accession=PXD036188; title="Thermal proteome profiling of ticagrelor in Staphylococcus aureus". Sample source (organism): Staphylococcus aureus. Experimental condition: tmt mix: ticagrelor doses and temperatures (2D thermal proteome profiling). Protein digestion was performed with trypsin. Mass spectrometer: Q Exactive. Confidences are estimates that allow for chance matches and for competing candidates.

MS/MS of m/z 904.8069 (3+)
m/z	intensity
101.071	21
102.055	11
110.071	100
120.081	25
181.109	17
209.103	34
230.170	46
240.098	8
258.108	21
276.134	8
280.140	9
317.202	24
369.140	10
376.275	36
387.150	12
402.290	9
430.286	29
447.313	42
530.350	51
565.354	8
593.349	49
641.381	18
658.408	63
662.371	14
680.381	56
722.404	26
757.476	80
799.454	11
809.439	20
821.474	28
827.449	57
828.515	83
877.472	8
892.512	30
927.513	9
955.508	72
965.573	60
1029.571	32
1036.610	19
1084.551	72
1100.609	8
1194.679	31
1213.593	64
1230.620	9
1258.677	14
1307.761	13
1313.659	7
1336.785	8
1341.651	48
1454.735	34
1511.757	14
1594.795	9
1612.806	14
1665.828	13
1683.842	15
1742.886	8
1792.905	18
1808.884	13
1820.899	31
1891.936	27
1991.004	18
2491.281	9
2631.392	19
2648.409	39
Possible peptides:
  (tmt)-SLYSFQEEQLGTAHAVQM(ox)AK(tmt) - 0.99
Modifications: a TMT 6/10/11-plex tag on the N-terminus, oxidation on M18 and a TMT 6/10/11-plex tag on K20; Molecular formula: C114[13C]8H192N28[15N]2O37S; Calculated mass: 2711.3994 Da; Error: -0.2 ppm; Intensity explained: 93%; Order taken from the database: Q17-M18
Peak annotations: 110.071 immonium H, 828.515 y6-CH4SO, 757.476 y5-CH4SO, 1084.551 b7, 955.508 b6, 1213.593 b8, 658.408 y4-CH4SO, 965.573 y7-CH4SO, 827.449 b5, 680.381 b4, 530.350 y3-CH4SO, 593.349 b3, 1341.651 b9, 230.170 intact tag, 447.313 y2, 376.275 y1, 1454.735 b10, 209.103 int. AH, 1029.571 y7, 1194.679 y10-CH4SO, 1820.899 b14, 892.512 y6, 430.286 b2, 821.474 y5, 1891.936 b15, 722.404 y4, 120.081 immonium F, 317.202 b1, 258.108 int. QE, 101.071 immonium Q, 809.439 b5-H2O, 1036.610 y8-CH4SO, 1792.905 a14, 1991.004 b16, 181.109 int. AH-CO, 1683.842 b13, 662.371 b4-H2O, 1511.757 b11, 1258.677 y10, 1612.806 b12, 1665.828 b13-H2O, 1307.761 y11-CH4SO, 387.150 int. QEE, 102.055 immonium E, 799.454 a5, 369.140 int. QEE-H2O, 280.140 int. AHA, 1594.795 b12-H2O, 402.290 a2, 927.513 a6, 240.098 int. QE-H2O, 1100.609 y8, 565.354 a3, 276.134 int. FQ, 1313.659 a9